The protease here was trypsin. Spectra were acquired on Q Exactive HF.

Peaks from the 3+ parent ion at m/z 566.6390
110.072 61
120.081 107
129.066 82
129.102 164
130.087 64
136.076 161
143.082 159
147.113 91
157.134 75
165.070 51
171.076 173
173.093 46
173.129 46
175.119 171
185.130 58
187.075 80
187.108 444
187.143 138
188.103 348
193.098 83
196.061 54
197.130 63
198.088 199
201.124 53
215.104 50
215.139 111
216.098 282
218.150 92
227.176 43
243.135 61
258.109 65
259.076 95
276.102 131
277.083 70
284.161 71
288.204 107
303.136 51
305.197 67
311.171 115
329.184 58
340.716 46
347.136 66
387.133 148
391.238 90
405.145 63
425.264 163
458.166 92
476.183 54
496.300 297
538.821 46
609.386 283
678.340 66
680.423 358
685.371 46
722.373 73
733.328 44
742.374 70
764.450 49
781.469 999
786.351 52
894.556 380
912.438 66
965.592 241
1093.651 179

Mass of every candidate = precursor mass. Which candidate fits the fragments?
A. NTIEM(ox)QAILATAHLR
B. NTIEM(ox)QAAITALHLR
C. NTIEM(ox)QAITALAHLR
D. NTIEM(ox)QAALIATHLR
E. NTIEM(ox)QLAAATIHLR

C fits best. Matched ions (b and y): 13 for A, 12 for B, 17 for C, 10 for D and 11 for E.

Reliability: very strong
Fragment ions: y7+ at 781.47, y8+ at 894.56, y6+ at 680.42, a2+ at 188.10, y4+ at 496.30, y5+ at 609.39, b2+ at 216.10, y9+ at 965.59, b2-H2O+ at 198.09, y10+ at 1093.65, y1+ at 175.12, y3+ at 425.26, int(EM(ox)Q-H2O) at 387.13, int(M(ox)Q) at 276.10, b3-H2O+ at 311.17, int(TI) at 215.14, y2+ at 288.20, y7++ at 391.24, int(AI-CO) at 157.13, y5++ at 305.20, int(EM(ox)Q) at 405.15, int(TI-H2O) at 197.13, int(IE) at 243.14, Imm-H at 110.07, int(AI) at 185.13, b3+ at 329.18, int(EM(ox)QA) at 476.18, b7-H2O+ at 786.35, y7-NH3+ at 764.45, y12++ at 685.37, y10-NH3++ at 538.82, y6++ at 340.72, int(TA) at 173.09, b6+ at 733.33